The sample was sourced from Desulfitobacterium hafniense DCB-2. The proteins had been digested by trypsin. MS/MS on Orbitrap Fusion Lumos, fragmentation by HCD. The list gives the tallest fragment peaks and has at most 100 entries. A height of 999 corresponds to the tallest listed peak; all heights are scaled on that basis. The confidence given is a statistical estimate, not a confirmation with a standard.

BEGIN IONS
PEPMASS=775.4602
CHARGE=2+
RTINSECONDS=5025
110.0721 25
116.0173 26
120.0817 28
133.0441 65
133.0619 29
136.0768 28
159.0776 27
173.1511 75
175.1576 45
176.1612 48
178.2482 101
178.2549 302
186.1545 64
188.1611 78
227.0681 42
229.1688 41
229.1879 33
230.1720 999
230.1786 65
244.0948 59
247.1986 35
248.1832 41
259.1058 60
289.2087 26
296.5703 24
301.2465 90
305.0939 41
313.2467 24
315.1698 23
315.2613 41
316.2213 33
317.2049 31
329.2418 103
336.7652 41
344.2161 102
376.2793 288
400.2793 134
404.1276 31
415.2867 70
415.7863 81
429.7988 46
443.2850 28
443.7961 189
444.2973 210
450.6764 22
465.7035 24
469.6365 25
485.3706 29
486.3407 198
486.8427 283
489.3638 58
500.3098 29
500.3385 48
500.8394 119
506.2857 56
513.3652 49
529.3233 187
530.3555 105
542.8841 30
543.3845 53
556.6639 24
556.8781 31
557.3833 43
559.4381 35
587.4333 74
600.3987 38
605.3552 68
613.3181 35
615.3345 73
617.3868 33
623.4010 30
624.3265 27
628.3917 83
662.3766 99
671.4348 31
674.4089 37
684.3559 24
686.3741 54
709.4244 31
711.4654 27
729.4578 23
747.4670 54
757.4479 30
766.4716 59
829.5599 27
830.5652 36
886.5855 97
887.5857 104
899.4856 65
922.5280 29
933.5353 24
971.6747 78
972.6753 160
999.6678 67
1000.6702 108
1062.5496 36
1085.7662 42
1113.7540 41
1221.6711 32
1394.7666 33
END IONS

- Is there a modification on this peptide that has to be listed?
  Yes, the peptide carries a TMT 6/10/11-plex tag on the N-terminus and a TMT 6/10/11-plex tag on K11.

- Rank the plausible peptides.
  (+229.16)-VAEVFTGSPGK(+229.16) (firm)

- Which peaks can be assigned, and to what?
  376.2793 (y1) | 530.3555 (y3) | 617.3868 (y4) | 674.4089 (y5) | 922.5280 (y7) | 1221.6711 (y10) | 329.2418 (b1) | 400.2793 (b2) | 529.3233 (b3) | 628.3917 (b4) | 933.5353 (b7) | 757.4479 (b5-H2O) | 301.2465 (a1) | 600.3987 (a4) | 120.0817 (imm F) | 230.1720 (intact tag)

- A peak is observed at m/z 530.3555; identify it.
  The peak at m/z 530.3555 is the ion y3, which here means the last 3 residues (PGK), charge 1+.